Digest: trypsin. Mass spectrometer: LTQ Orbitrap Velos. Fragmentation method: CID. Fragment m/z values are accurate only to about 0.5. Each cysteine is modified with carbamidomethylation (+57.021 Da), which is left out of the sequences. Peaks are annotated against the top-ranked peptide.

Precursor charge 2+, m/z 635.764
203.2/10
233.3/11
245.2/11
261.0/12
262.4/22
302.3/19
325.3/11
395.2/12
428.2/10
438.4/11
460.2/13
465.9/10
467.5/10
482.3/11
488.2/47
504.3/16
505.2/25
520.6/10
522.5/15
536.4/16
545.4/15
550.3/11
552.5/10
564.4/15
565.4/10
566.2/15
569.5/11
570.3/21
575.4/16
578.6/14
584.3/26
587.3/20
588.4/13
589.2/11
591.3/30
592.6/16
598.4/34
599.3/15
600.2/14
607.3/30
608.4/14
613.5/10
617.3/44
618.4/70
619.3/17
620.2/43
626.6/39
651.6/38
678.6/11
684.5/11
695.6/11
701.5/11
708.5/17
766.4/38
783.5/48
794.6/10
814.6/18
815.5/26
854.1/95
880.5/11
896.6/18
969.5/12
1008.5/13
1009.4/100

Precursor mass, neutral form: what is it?
1269.513 Da, calculated as (m/z − 1.00728) × 2.

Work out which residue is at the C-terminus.
Glycine [G].

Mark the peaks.
262.4 [y2 +WG] | 505.2 [y4 +NE] | 620.2 [y5 +D] | 783.5 [y6 +Y] | 969.5 [y7 +W] | 302.3 [b3 +VMA] | 488.2 [b4 +W] | 651.6 [b5 +Y] | 766.4 [b6 +D] | 880.5 [b7 +N] | 1009.4 [b8 +E] | 203.2 [a2] | 626.6 [prec-H2O++]

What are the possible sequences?
VMAWYDNEWG
Confidence: secure

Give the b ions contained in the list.
b3, b4, b5, b6, b7 and b8.